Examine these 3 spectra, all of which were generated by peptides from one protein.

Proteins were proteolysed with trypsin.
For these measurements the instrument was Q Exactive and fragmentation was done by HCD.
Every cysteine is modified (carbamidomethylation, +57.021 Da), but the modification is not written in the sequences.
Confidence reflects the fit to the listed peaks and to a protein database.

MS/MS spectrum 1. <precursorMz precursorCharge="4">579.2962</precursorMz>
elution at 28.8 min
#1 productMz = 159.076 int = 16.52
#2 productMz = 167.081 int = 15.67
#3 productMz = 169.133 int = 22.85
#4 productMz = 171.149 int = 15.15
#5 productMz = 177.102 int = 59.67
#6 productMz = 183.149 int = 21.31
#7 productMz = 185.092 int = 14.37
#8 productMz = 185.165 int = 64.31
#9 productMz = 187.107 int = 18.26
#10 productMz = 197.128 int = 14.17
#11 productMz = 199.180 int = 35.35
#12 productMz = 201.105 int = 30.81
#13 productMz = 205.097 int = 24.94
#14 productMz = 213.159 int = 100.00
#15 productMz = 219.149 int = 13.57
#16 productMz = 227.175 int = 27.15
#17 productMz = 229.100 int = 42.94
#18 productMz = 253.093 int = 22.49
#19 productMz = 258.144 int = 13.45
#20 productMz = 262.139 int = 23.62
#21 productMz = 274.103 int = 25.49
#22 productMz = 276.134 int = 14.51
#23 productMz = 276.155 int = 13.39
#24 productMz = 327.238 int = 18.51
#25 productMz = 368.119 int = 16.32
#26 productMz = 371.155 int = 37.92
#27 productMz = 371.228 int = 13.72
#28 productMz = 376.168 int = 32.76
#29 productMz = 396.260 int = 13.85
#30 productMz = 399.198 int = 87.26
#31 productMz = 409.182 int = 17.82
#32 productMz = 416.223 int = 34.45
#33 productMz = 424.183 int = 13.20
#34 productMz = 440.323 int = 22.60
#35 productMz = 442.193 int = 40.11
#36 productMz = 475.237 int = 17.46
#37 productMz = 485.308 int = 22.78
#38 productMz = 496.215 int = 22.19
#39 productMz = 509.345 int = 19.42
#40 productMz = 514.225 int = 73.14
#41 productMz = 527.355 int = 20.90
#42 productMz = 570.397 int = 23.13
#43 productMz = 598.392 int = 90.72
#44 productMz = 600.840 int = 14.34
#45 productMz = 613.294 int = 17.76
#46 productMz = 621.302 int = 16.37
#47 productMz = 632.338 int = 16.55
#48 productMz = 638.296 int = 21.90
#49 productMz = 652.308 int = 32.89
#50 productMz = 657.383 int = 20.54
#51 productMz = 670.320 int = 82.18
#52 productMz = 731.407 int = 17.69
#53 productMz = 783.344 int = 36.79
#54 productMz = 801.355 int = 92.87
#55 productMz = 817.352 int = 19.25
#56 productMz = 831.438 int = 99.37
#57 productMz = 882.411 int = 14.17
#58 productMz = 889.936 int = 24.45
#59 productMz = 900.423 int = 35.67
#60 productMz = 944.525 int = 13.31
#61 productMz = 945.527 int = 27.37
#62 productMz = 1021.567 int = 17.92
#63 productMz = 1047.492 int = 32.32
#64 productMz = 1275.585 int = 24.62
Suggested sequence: KVVISAPSADAPMFVMGVN[Deamidated]HDK - 99%
Identified fragments:
- internal SA, 159.076
- internal PS-18, 167.081
- internal PS, 185.092
- internal VI-28, 185.165
- internal PM-28, 201.105
- internal VI, 213.159
- internal PM, 229.100
- internal N[Deamidated]H, 253.093
- y2, 262.139
- internal SAD, 274.103
- b3, 327.238
- internal N[Deamidated]HD, 368.119
- internal PSAD, 371.155
- internal VISA, 371.228
- internal PMF, 376.168
- y3, 399.198
- internal GVN[Deamidated]H, 409.182
- b4, 440.323
- internal PSADA, 442.193
- internal PMFV, 475.237
- y4-18, 496.215
- b5-18, 509.345
- y4, 514.225
- b5, 527.355
- a6, 570.397
- b6, 598.392
- y5, 613.294
- y11^2, 638.296
- y6-18, 652.308
- y6, 670.320
- y7-18, 783.344
- y7, 801.355
- y8-18, 882.411
- y8, 900.423
- b11-18, 1021.567
- y9, 1047.492
- y11, 1275.585

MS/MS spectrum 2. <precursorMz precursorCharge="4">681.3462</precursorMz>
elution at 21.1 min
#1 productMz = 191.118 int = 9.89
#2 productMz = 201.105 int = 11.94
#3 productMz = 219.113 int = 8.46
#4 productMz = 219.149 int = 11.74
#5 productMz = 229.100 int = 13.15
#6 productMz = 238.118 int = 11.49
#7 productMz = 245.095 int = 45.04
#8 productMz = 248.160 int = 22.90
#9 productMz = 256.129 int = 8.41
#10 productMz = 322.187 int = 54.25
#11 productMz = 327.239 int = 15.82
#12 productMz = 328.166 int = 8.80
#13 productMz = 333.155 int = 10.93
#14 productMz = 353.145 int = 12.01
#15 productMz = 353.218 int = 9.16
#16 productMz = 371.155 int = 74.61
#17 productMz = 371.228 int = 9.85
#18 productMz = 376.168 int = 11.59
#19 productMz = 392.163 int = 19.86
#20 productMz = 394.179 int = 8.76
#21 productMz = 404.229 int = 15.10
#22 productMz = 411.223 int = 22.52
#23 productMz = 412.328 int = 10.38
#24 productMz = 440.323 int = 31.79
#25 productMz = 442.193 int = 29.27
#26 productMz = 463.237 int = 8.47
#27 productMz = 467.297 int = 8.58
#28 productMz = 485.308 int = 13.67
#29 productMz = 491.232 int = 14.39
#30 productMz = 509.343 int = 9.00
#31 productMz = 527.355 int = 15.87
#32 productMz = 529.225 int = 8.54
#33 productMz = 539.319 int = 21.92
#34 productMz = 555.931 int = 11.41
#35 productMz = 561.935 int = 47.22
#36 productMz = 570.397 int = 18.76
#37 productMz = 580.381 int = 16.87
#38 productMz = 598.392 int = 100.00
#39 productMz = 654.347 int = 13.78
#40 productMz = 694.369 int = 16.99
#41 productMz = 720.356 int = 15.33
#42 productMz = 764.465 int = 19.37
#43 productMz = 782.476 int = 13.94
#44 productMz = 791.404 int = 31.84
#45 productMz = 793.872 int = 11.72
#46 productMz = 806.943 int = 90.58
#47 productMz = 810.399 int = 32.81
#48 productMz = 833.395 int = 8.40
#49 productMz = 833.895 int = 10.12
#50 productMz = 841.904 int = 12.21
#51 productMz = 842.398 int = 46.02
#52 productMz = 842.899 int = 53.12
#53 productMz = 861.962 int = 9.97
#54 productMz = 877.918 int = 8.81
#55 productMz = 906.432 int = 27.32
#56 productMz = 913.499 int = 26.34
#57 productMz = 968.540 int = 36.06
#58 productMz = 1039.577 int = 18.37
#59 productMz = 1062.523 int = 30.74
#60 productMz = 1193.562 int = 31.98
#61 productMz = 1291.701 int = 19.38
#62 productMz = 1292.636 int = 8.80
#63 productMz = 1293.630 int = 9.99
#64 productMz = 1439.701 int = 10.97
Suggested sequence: KVVISAPSADAPM[Oxidation]FVMGVN[Deamidated]HDKYTK - 98%
Identified fragments:
- internal SAP-18, 238.118
- internal PM[Oxidation], 245.095
- y2, 248.160
- internal SAP, 256.129
- b3, 327.239
- internal PSAD, 371.155
- internal VISA, 371.228
- internal PM[Oxidation]F, 392.163
- internal M[Oxidation]FV, 394.179
- y3, 411.223
- a4, 412.328
- b4, 440.323
- internal PSADA, 442.193
- internal PM[Oxidation]FV, 491.232
- b5-18, 509.343
- b5, 527.355
- y4, 539.319
- y14^3, 561.935
- a6, 570.397
- b6-18, 580.381
- b6, 598.392
- y5, 654.347
- y12^2, 720.356
- b8-18, 764.465
- b8, 782.476
- y6, 791.404
- y13^2, 793.872
- y14-64^2, 810.399
- y14-18^2, 833.395
- y14-18^2 M+1, 833.895
- y14^2, 842.398
- y14^2 M+1, 842.899
- y15^2, 877.918
- y7, 906.432
- b10, 968.540
- b11, 1039.577
- y9, 1062.523
- y10, 1193.562
- y11, 1292.636
- y11 M+1, 1293.630
- y12, 1439.701

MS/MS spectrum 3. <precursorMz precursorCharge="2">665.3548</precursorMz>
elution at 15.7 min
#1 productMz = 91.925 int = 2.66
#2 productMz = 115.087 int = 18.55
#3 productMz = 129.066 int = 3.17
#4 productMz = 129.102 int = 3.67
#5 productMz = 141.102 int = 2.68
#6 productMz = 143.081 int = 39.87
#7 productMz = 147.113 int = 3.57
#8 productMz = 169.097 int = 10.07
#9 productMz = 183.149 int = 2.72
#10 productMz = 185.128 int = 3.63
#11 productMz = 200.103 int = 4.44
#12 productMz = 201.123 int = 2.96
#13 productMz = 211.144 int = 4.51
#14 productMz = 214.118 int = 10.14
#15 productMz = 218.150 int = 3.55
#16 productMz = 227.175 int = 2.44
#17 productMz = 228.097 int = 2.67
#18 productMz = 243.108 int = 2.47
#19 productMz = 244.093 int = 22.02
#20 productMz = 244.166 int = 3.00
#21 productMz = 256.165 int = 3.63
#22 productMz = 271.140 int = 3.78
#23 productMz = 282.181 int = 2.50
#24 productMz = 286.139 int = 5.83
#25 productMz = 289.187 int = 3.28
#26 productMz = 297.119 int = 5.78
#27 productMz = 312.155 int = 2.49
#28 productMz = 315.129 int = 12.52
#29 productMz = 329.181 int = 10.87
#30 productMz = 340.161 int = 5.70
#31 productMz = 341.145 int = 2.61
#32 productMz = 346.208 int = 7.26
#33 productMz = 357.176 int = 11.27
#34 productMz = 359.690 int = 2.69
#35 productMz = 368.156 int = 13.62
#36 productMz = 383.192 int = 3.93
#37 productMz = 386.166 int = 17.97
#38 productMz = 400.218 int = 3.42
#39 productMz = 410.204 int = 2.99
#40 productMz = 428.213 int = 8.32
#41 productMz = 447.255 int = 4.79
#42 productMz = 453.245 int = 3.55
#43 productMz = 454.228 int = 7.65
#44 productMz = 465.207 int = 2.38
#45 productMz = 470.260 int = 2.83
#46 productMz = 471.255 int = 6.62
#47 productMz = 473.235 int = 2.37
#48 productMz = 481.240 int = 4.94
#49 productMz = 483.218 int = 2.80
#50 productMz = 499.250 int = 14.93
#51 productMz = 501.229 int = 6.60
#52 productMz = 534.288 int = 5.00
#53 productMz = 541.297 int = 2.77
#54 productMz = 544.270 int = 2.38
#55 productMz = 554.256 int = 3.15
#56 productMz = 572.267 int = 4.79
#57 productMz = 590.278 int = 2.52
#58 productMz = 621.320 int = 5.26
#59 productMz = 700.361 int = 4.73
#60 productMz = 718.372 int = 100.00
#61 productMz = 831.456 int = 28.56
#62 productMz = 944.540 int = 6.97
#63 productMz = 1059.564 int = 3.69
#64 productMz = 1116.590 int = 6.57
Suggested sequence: AAAGN[Deamidated]IIPSSTGAAK - 99%
Identified fragments:
- a2, 115.087
- internal AG, 129.066
- y1-18, 129.102
- b2, 143.081
- y1, 147.113
- internal IP-28, 183.149
- internal AAG, 200.103
- y2-17, 201.123
- internal IP, 211.144
- b3, 214.118
- y2, 218.150
- internal II, 227.175
- internal AGN[Deamidated], 244.093
- b4, 271.140
- internal GN[Deamidated]I, 286.139
- y3, 289.187
- internal AAGN[Deamidated], 315.129
- y4-17, 329.181
- y4, 346.208
- internal AGN[Deamidated]I, 357.176
- y8^2, 359.690
- b5-18, 368.156
- b5, 386.166
- y5, 447.255
- a6, 471.255
- b6-18, 481.240
- b6, 499.250
- internal PSSTGA, 501.229
- y6, 534.288
- y7, 621.320
- y8-18, 700.361
- y8, 718.372
- y9, 831.456
- y10, 944.540
- y11, 1059.564
- y12, 1116.590

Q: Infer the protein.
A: Glyceraldehyde-3-phosphate dehydrogenase (Cthe_0137, A3DBP9, Acetivibrio thermocellus).

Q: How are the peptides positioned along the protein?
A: KVVISAPSADAPMFVMGVNHDK (117-138), KVVISAPSADAPMFVMGVNHDKYTK (117-141), AAAGNIIPSSTGAAK (200-214).

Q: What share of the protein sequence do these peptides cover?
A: 40 of its 336 residues (12%).